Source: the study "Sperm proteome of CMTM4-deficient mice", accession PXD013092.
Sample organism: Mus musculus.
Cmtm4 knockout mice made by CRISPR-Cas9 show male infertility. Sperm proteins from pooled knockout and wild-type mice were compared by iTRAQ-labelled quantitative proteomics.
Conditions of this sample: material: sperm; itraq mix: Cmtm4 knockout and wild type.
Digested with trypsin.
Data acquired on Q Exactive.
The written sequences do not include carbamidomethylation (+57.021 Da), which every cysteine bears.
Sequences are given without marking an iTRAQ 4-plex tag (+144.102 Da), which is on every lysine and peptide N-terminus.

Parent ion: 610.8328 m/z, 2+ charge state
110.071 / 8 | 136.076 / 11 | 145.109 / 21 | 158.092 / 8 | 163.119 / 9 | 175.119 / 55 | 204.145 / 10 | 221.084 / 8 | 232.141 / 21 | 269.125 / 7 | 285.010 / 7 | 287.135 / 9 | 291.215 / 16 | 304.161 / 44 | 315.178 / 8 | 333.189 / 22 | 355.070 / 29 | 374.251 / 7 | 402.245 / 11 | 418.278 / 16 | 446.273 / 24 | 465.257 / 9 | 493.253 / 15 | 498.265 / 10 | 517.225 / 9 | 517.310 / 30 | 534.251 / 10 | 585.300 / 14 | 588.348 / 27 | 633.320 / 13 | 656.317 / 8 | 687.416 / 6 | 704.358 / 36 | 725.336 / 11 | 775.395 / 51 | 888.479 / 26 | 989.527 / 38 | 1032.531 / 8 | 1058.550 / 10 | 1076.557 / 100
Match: STLAAVTEER [0.99]
Chemical formula: C48[13C]3H89N14[15N]O19
Calculated mass: 1219.6530 Da
Explained intensity: 62%
Protein: Golgb1 protein (Golgb1, B2RWW2)
Protein positions: 738-747
Order not fixed by the main ion series: T7-E8
Ion assignments:
110.071 / 8 (?) | 136.076 / 11 (?) | 145.109 / 21 (cleaved tag) | 158.092 / 8 (y1-NH3) | 163.119 / 9 (?) | 175.119 / 55 (y1) | 204.145 / 10 (a1) | 221.084 / 8 (?) | 232.141 / 21 (b1) | 269.125 / 7 (?) | 285.010 / 7 (?) | 287.135 / 9 (y2-NH3) | 291.215 / 16 (?) | 304.161 / 44 (y2) | 315.178 / 8 (b2-H2O) | 333.189 / 22 (b2) | 355.070 / 29 (?) | 374.251 / 7 (?) | 402.245 / 11 (?) | 418.278 / 16 (a3) | 446.273 / 24 (b3) | 465.257 / 9 (?) | 493.253 / 15 (?) | 498.265 / 10 (?) | 517.225 / 9 (y4-NH3) | 517.310 / 30 (b4) | 534.251 / 10 (y4) | 585.300 / 14 (?) | 588.348 / 27 (b5) | 633.320 / 13 (y5) | 656.317 / 8 (?) | 687.416 / 6 (b6) | 704.358 / 36 (y6) | 725.336 / 11 (?) | 775.395 / 51 (y7) | 888.479 / 26 (y8) | 989.527 / 38 (y9) | 1032.531 / 8 (?) | 1058.550 / 10 (?) | 1076.557 / 100 (?)